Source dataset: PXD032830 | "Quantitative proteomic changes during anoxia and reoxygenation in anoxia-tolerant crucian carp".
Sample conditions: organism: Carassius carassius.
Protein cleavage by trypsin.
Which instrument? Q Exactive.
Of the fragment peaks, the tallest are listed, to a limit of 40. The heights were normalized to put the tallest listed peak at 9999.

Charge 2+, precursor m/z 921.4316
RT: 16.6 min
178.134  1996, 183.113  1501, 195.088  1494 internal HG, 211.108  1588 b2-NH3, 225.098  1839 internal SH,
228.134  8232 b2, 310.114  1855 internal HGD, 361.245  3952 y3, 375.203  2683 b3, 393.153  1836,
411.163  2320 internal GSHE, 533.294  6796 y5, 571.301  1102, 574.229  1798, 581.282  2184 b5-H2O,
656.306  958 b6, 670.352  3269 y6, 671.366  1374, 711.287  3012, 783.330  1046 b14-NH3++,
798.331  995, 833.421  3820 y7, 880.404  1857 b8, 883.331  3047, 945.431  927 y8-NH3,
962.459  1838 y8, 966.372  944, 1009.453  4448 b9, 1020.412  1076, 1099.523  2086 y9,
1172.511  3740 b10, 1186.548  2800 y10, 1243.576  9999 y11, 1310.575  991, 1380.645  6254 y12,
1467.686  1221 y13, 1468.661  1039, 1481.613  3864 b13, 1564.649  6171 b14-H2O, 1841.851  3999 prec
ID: LNFSHGSHEYHGDTIK - 99%
Modifications: none; Bond coverage: 11 of 15; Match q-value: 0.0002; Neutral mass: 1840.849 Da; Order not shown by the fragments: L1-N2, G12-D13, T14-K16